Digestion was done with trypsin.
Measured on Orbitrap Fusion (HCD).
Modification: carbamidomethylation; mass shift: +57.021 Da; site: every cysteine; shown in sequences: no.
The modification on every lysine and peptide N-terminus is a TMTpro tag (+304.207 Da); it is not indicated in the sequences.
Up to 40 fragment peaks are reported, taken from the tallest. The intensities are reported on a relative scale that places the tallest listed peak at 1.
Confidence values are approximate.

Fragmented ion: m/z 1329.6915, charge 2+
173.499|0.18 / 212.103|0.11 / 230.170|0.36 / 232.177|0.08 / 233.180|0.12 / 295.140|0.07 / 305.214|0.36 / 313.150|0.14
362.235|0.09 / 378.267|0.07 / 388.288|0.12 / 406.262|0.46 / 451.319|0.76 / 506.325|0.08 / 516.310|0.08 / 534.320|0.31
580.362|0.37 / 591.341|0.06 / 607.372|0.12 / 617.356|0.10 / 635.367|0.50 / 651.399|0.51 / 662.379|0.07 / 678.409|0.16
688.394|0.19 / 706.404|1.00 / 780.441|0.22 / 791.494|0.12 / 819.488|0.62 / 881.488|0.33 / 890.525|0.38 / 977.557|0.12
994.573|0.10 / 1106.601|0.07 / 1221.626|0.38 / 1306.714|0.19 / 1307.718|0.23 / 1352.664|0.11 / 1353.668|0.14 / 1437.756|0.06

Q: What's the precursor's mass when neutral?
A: Computed: 2657.368 Da. Method: (m/z − 1.00728) × 2.

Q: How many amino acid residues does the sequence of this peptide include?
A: 19 amino acid residues.

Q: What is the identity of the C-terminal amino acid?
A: That is lysine (K).

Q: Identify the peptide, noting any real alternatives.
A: TQTAIASEDMPNTLTEAEK
Conf.: confident

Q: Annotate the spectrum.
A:
b4	706.404
y1	451.319
b5	819.488
y3	651.399
b3	635.367
b1	406.262
b6	890.525
b9	1221.626
y2	580.362
intact tag	305.214
y5	881.488
b2	534.320
y9 isotope	1307.718
y4	780.441
b4-18	688.394
y9	1306.714
a4	678.409
b10 isotope	1353.668
internal PNT	313.150
a3	607.372
a5	791.494
b7	977.557
internal PN	212.103
b10	1352.664
b3-18	617.356
y6	994.573
a2	506.325
b2-18	516.310
internal PNT-18	295.140
b8	1106.601
a1	378.267
y10	1437.756

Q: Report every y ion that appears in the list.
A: y1, y2, y3, y4, y5, y6, y9 and y10.